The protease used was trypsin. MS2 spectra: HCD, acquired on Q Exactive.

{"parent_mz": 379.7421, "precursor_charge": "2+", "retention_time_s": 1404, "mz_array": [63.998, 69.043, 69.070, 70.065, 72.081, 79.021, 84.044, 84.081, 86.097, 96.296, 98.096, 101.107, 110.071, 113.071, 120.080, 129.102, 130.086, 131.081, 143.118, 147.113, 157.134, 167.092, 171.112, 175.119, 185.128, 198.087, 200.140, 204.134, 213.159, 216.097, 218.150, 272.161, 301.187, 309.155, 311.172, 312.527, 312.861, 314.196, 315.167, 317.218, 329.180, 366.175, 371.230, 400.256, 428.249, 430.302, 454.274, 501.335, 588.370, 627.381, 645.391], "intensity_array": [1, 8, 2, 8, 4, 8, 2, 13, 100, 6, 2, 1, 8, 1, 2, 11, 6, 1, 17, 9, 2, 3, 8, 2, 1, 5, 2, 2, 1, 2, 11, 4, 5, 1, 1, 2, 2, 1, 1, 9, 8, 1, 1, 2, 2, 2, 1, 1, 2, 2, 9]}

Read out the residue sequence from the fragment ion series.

Neutral precursor mass: 757.470 Da, from m/z 379.7421 at charge 2+.

y series, read from the C-terminus, beginning at water plus a proton (19.018):
y1 147.113: +128.095 = K
y2 218.150: +71.037 = A
y3 317.218: +99.068 = V
y4 430.302: +113.084 = L/I
y5 501.335: +71.033 = A
y6 588.370: +87.035 = S
y7 645.391: +57.021 = G
End of the y ladder to MH+: 113.09 = L/I

b ions in order from the N-terminus, measured from a proton (1.007):
b2 171.112: +170.105 = a gap that could be A + V, or G + L/I
b4 329.180: +158.068 = a gap that could be A + S, or G + T

Match = LGSAIVAK, mass (calc.) = 757.470 Da. The masses do not tell L from I, so that choice is not read from the ladders.

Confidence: 99%
Fragment annotation: immonium L/I (86.10); a(2) (143.12); immonium K-NH3 (84.08); y(1)-H2O (129.10); y(2) (218.15); y(3) (317.22); y(1) (147.11); y(7) (645.39); b(4) (329.18); b(2) (171.11); y(1)-NH3 (130.09); int(GSA-H2O) (198.09); a(4) (301.19); immonium V (72.08); int(SAI) (272.16); int(GSA) (216.10); y(4) (430.30); y(6) (588.37); int(AI-CO) (157.13); y(7)-H2O (627.38); y(2)-H2O (200.14); precursor-NH3++ (371.23); y(7)-H2O++ (314.20); int(AI) (185.13); int(IV) (213.16); y(5) (501.34); immonium K (101.11); b(4)-H2O (311.17)